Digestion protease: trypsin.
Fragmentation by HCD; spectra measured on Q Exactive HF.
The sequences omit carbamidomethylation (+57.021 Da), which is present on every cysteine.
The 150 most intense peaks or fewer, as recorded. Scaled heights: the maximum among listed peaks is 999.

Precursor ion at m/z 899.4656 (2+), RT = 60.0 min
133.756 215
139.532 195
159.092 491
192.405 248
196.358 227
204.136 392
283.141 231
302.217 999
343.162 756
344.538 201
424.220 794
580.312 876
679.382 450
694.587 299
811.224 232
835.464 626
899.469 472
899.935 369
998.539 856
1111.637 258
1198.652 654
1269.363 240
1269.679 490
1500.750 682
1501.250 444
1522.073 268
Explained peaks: 204.14 = y2; 424.22 = y4; 580.31 = y6; 679.38 = y7; 835.46 = y9; 998.54 = y10; 1111.64 = y11; 1198.65 = y12; 1269.68 = y13; 343.16 = b3; 899.47 = parent^2; 159.09 = imm W
Likeliest peptide: LNDWASIYGVVGVGYGK, probability 0.99
Modifications: none
Chemical formula: C84H124N20O24
Precursor error: +3.8 ppm
Explained intensity: 59%
Backbone bonds with an ion: 10 of 16
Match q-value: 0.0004